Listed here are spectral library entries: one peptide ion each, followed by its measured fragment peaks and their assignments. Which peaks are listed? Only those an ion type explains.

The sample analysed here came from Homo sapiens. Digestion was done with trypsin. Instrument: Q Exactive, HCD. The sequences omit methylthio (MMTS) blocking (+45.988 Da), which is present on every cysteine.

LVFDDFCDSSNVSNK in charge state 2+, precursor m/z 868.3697
120.081 617 imm F
129.102 106 y1-18
147.112 81 y1
185.165 999 a2
202.083 46 SN internal
213.160 575 b2
235.108 205 FD-28 internal
261.155 108 y2
263.102 225 FD internal
348.188 539 y3
378.128 702 FDD internal
447.251 77 y4
561.300 101 y5
648.334 88 y6
735.363 424 y7
850.386 245 y8
999.388 663 y9
1146.462 324 y10
1261.471 202 y11
1376.521 325 y12
1506.545 80 y13-17
1523.590 458 y13
Match probability: 99%

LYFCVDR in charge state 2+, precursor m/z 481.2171
72.081 91 imm V
86.097 999 imm L/I
120.081 242 imm F
136.076 843 imm Y
158.092 26 y1-17
175.119 290 y1
249.159 644 a2
269.076 32 FC-28 internal
273.119 45 y2-17
277.154 141 b2
297.072 32 FC internal
372.184 24 y3-17
389.214 64 y3
538.210 222 y4
668.248 28 y5-17
685.278 593 y5
848.337 117 y6
Match probability: 99%

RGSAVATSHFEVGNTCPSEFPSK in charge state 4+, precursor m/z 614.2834
185.092 90 PS internal
234.144 81 y2
277.118 41 FE internal
296.124 77 PSE-18 internal
313.186 68 y3-18
314.133 118 PSE internal
331.197 527 y3
372.198 74 b4
396.200 252 y7^2+
425.217 140 b9-18^2+
433.207 116 FEVG internal
434.224 313 b9^2+
461.201 131 PSEF internal
471.265 88 b5
478.266 177 y4
507.758 208 b10^2+
542.304 80 b6
572.279 937 b11^2+
621.813 285 b12^2+
643.350 107 b7
650.323 321 b13^2+
694.336 219 y6
707.344 353 b14^2+
712.373 73 b8-18
730.385 283 b8
748.864 274 b15-18^2+
757.866 135 b15^2+
773.381 39 y7-18
791.392 999 y7
867.441 224 b9
1014.511 63 b10
Match probability: 99%